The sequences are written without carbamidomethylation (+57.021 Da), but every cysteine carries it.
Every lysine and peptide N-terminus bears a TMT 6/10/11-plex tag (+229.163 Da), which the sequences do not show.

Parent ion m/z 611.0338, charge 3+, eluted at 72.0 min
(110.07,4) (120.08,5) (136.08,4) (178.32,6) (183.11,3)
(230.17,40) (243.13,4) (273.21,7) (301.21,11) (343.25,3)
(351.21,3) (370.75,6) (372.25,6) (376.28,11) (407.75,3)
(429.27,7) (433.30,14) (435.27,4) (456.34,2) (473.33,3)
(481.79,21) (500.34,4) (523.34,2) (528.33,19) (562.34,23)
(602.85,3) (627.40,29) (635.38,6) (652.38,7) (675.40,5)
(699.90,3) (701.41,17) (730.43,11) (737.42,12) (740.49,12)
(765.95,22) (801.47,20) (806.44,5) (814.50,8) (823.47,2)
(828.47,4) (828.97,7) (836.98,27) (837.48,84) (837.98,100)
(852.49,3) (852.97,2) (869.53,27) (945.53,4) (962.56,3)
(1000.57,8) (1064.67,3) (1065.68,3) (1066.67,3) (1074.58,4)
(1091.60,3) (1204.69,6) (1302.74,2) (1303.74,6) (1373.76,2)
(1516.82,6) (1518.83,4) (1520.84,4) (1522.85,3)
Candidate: AAGVVLEMIREGK
P(correct): 0.99
Mods: only the fixed ones; Elemental formula: C75[13C]8H145N19[15N]2O22S; Matched intensity: 50%; Source protein: RuvB-like 2 (RUVBL2, Q9Y230); Taxon: Homo sapiens; Measured neutral mass: 1830.080 Da; Residues whose order the peaks leave open: I9-R10
Matched peaks:
- 230.17: tag ion
- 243.13: internal LE
- 273.21: a1
- 301.21: b1
- 351.21: y4-NH3++
- 372.25: b2
- 376.28: y1
- 407.75: y5-NH3++
- 429.27: b3
- 433.30: y2
- 481.79: y6++
- 500.34: a4
- 528.33: b4
- 562.34: y3
- 602.85: y8++
- 627.40: b5
- 635.38: b10++
- 652.38: y9++
- 699.90: b11++
- 701.41: y4-NH3
- 730.43: y11++
- 740.49: b6
- 765.95: y12++
- 814.50: y5-NH3
- 869.53: b7
- 945.53: y6-NH3
- 962.56: y6
- 1000.57: b8
- 1074.58: y7-NH3
- 1091.60: y7
- 1204.69: y8

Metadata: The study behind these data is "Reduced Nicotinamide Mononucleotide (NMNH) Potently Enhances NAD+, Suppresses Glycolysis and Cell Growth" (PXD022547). Biological source: Homo sapiens. Sample conditions: material: cultured cells. Digestion of the proteins employed trypsin. Which instrument and fragmentation? Orbitrap Fusion Lumos and HCD.